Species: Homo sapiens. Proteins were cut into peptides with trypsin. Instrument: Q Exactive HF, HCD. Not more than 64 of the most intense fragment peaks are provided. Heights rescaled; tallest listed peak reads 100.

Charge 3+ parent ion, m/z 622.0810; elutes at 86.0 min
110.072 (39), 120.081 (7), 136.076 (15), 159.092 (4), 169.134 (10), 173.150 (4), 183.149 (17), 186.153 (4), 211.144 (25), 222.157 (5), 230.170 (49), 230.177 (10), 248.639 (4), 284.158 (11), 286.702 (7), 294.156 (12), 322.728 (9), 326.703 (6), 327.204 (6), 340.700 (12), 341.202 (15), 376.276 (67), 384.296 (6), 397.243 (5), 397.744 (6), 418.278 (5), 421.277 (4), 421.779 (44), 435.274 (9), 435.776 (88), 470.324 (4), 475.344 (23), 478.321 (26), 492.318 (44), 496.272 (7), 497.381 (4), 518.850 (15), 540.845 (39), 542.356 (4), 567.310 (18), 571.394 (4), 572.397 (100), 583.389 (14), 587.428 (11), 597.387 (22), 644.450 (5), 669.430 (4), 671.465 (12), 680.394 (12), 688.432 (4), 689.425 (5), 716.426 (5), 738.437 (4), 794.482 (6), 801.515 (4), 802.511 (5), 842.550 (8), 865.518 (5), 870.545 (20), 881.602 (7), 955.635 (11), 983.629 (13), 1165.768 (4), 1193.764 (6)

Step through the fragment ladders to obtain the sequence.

Since the precursor at m/z 622.0810 has charge 3+, its neutral mass is 1863.221 Da.

Here is the y series, read from the C-terminus and starting from water plus a proton (19.018):
y1 376.276: +357.258 = K(+229.16)
y2 475.344: +99.068 = V
y3 572.397: +97.053 = P
y4 671.465: +99.068 = V
y6 881.602: +210.137 = possibly L/I + P
The whole peptide (MH+) lies 982.63 above the last y ion, matching a stretch that the mass alone does not identify

Start at 1.007 (a proton) and follow the b series from the N-terminus:
b1 587.428: +586.421 = K(+229.16) with the terminal +229.16
b2 644.450: +57.022 = G
b4 870.545: +226.095 = possibly E + P
b5 983.629: +113.084 = L/I
b7 1193.764: +210.135 = possibly L/I + P

From these steps alone: [TMT6plex]-K[TMT6plex]G[gap 226.095]L[gap 210.135]VPVK[TMT6plex]. L = Leu or Ile.

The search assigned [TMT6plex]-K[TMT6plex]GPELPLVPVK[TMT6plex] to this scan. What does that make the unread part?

226.095 = PE (calculated 226.095)
210.135 = PL (calculated 210.137)
Whole peptide: calculated 1863.217 Da, measured 1863.221.

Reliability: 99%
Fragment assignments: internal LP-CO at 183.149, internal LP at 211.144, tag ion at 230.170, y3++ at 286.702, b2++ at 322.728, y1 at 376.276, b4++ at 435.776, y2 at 475.344, b5++ at 492.318, b6++ at 540.845, y3 at 572.397, b1 at 587.428, b7++ at 597.387, b2 at 644.450, y4 at 671.465, a4 at 842.550, b4 at 870.545, y6 at 881.602, a5 at 955.635, b5 at 983.629, a7 at 1165.768, b7 at 1193.764